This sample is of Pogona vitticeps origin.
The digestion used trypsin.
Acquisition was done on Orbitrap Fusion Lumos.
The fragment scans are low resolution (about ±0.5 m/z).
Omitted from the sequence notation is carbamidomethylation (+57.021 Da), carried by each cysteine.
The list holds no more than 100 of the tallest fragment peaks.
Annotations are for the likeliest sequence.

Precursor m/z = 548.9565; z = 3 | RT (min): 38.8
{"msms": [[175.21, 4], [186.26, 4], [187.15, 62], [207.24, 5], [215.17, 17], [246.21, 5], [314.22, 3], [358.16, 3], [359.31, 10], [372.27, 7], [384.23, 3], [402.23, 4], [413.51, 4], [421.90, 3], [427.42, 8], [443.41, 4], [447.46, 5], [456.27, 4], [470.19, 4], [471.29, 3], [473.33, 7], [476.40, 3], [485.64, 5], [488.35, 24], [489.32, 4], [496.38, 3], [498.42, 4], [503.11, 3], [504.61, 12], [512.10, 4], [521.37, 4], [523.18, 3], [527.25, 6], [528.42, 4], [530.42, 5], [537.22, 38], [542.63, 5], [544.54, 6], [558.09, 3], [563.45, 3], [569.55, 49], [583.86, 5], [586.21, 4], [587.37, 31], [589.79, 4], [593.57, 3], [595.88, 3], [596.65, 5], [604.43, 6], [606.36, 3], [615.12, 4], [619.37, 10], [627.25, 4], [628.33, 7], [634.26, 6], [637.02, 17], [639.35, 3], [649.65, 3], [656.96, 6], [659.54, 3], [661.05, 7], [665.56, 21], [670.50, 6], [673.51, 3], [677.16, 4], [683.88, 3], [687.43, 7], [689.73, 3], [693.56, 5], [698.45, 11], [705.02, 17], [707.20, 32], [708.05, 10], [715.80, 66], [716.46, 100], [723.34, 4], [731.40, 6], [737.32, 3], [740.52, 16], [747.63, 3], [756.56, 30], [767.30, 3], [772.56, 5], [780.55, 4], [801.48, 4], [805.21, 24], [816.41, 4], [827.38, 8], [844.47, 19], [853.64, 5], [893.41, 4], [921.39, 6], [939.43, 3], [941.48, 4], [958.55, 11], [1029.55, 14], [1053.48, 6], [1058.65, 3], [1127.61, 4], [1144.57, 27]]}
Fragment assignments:
m/z 175.21: y1
m/z 246.21: y2
m/z 359.31: y3
m/z 488.35: y4
m/z 587.37: y5
m/z 716.46: y6
m/z 844.47: y7
m/z 958.55: y8
m/z 1029.55: y9
m/z 1144.57: y10
m/z 637.02: y11++
m/z 665.56: y12++
m/z 715.80: y13++
m/z 772.56: y14++
m/z 215.17: b2
m/z 687.43: b7
m/z 801.48: b8
m/z 698.45: y6-H2O
m/z 187.15: a2
m/z 489.32: y4 iso1
Putative IDs:
#1 TITGKDANQEVEIAR [0.99]
Elemental formula: C68H117N21O26
Precursor error: -0.1 ppm
Explained intensity: 46%
Backbone bonds with an ion: 14 of 14
From protein: cAMP-dependent protein kinase type II-alpha regulatory subunit (PRKAR2A, A0ABM5FJ26)
Location: 325-339